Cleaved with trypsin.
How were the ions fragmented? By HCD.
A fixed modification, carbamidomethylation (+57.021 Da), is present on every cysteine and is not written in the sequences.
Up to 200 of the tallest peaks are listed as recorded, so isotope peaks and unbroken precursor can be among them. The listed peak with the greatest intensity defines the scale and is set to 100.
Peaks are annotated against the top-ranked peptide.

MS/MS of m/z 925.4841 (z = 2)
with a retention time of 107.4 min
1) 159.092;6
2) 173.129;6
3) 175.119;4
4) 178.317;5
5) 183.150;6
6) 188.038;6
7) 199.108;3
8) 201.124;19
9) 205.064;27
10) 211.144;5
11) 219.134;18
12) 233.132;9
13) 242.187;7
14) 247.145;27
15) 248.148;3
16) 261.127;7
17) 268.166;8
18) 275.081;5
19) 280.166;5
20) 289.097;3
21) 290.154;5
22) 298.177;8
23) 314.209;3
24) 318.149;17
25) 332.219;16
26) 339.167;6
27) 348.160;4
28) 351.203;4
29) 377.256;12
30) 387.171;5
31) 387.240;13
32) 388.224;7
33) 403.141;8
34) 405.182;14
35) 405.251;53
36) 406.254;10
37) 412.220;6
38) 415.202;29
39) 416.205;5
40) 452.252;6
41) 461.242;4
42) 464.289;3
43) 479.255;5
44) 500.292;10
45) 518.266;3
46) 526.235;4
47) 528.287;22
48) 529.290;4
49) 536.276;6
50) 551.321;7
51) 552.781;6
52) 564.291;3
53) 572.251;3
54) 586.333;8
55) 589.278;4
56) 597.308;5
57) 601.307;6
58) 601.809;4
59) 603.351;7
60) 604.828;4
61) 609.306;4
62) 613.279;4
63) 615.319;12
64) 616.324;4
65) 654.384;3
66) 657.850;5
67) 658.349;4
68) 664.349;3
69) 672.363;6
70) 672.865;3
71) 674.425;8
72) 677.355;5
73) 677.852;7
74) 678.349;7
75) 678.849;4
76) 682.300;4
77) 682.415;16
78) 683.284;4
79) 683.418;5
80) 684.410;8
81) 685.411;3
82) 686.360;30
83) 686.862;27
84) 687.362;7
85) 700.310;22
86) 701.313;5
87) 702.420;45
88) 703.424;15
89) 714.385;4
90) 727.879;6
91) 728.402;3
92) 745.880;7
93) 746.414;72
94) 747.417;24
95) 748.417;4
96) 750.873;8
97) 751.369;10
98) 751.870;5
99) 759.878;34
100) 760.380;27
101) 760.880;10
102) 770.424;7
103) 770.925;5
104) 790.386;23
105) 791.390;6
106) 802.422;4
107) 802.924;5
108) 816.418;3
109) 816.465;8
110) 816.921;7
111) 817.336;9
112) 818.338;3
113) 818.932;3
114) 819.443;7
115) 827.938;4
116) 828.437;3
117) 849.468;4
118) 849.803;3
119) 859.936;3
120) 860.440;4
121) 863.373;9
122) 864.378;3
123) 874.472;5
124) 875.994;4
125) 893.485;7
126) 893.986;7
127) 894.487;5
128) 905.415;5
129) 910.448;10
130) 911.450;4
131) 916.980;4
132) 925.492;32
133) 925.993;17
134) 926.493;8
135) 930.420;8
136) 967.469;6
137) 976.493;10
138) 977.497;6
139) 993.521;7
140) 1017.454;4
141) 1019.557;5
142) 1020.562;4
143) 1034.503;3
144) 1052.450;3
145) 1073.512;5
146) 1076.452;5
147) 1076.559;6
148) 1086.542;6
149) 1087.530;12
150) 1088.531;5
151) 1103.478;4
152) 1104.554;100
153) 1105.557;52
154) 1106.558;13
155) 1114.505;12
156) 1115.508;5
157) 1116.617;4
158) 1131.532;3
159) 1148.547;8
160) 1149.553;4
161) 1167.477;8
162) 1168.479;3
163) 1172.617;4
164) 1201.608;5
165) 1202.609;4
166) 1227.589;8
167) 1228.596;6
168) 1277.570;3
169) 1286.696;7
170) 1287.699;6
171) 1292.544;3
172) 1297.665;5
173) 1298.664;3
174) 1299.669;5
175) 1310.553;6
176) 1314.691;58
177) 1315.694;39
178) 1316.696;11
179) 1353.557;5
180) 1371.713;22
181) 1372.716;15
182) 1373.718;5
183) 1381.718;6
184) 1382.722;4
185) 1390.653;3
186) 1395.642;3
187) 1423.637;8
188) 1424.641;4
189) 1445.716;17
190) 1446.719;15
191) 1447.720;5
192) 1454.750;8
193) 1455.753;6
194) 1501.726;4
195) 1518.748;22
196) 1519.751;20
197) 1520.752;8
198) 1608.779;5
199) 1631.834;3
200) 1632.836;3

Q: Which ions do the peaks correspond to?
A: y2 +SL (219.134), y3 +I (332.219), y4 +M(+15.99) (479.255), y5 +G (536.276), y7 +PL (746.414), y8 +Q (874.472), y9 +C (1034.503), y10 +N (1148.547), y13 +PTV (1445.716), y14 +Y (1608.779), b2 +KI (242.187), b3 +Y (405.251), b5 +PT (603.351), b6 +V (702.420), b7 +N (816.465), b8 +C (976.493), b9 +Q (1104.554), b9 2+ (552.781), b10 +P (1201.608), b10 2+ (601.307), b11 +L (1314.691), b11 2+ (657.850), b12 +G (1371.713), b12 2+ (686.360), b13 +M(+15.99) (1518.748), b13 2+ (759.878), b14 +I (1631.834), b14 2+ (816.418), b15 2+ +S (859.936), y2-H2O (201.124), y3-H2O (314.209), y4-H2O (461.242), y5-H2O (518.266), y7-CH4SO (682.415), y7-H2O (728.402), y13-CH4SO (1381.718), b3-H2O (387.240), b3-NH3 (388.224), b6-H2O (684.410), b9-H2O (1086.542), b9-NH3 (1087.530), b11-NH3 (1297.665), b12-H2O 2+ (677.355), b12-NH3 2+ (677.852), b13-CH4SO (1454.750), b13-NH3 (1501.726), b13-H2O 2+ (750.873), b13-NH3 2+ (751.369), a3 (377.256), a6 (674.425), a9 (1076.559), a11 (1286.696), prec-CH4SO 2+ (893.485), internal-PL-CO (183.150), internal-PT (199.108), internal-GM(+15.99) (205.064), internal-PL (211.144), internal-M(+15.99)I-CO (233.132), internal-M(+15.99)I (261.127), internal-PLG (268.166), internal-NC (275.081), internal-PTV-H2O (280.166), internal-CQ (289.097), internal-PTV (298.177), internal-LGM(+15.99) (318.149), internal-M(+15.99)IS (348.160), internal-NCQ (403.141), internal-GM(+15.99)IS (405.182), internal-PTVN (412.220), internal-PLGM(+15.99) (415.202), internal-PLGM(+15.99)I (528.287), internal-PTVNC (572.251), internal-PLGM(+15.99)IS (615.319), internal-PTVNCQ (700.310), b3 13C (406.254), internal-PLGM(+15.99) 13C (416.205), internal-PLGM(+15.99)I 13C (529.290), b10 2+ 13C (601.809), internal-PLGM(+15.99)IS 13C (616.324), b11 2+ 13C (658.349), b12-NH3 2+ 13C (678.349), b12-NH3 2+ 13C2 (678.849), y7-CH4SO 13C (683.418), b6-H2O 13C (685.411), b12 2+ 13C (686.862), b12 2+ 13C2 (687.362), internal-PTVNCQ 13C (701.313), b6 13C (703.424), y7 13C (747.417), y7 13C2 (748.417), b13-NH3 2+ 13C (751.870), b13 2+ 13C (760.380), b13 2+ 13C2 (760.880), b15 2+ 13C (860.440), prec-CH4SO 2+ 13C (893.986), prec-CH4SO 2+ 13C2 (894.487), b8 13C (977.497), b9-NH3 13C (1088.531), b9 13C (1105.557), b9 13C2 (1106.558), y10 13C (1149.553), b10 13C (1202.609), a11 13C (1287.699), b11-NH3 13C (1298.664), b11 13C (1315.694), b11 13C2 (1316.696), b12 13C (1372.716), b12 13C2 (1373.718), y13-CH4SO 13C (1382.722), y13 13C (1446.719), y13 13C2 (1447.720), b13-CH4SO 13C (1455.753), b13 13C (1519.751), b13 13C2 (1520.752), b14 13C (1632.836)

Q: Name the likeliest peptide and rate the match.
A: KIYPTVNCQPLGM(+15.99)ISL, probability 99%

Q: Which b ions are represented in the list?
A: b2, b3, b5, b6, b7, b8, b9, b10, b11, b12, b13, b14 and b15.

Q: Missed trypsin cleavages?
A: 1, after K1.

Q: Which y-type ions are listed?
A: y2, y3, y4, y5, y7, y8, y9, y10, y13 and y14.

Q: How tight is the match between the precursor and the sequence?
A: The calculated m/z equals 925.4812; accordingly, the error equals +3.2 ppm.